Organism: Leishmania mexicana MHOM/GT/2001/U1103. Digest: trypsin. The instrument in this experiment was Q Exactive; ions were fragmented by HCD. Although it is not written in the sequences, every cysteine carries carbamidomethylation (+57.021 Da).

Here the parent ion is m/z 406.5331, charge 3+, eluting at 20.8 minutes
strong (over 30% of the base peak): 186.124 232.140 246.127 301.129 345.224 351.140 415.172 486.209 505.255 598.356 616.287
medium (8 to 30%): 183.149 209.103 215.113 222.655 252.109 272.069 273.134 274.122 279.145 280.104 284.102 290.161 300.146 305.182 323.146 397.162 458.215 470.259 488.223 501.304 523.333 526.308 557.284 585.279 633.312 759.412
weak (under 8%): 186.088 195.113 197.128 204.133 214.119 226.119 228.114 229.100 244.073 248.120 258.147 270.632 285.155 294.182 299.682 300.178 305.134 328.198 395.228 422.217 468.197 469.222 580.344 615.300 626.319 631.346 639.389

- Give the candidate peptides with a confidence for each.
  YHNAVQCIGR 99%

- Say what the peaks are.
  [(186.088, "internal NA"), (215.113, "y2-NH3"), (232.140, "y2"), (246.127, "internal CI-CO"), (252.109, "internal HN"), (273.134, "a2"), (274.122, "internal CI"), (285.155, "internal NAV"), (301.129, "b2"), (323.146, "internal HNA"), (328.198, "y3-NH3"), (345.224, "y3"), (397.162, "b3-H2O"), (415.172, "b3"), (422.217, "internal HNAV"), (458.215, "a4"), (468.197, "b4-H2O"), (486.209, "b4"), (505.255, "y4"), (557.284, "a5"), (585.279, "b5"), (616.287, "y5-NH3"), (633.312, "y5")]

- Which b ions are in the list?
  b2, b3, b4 and b5.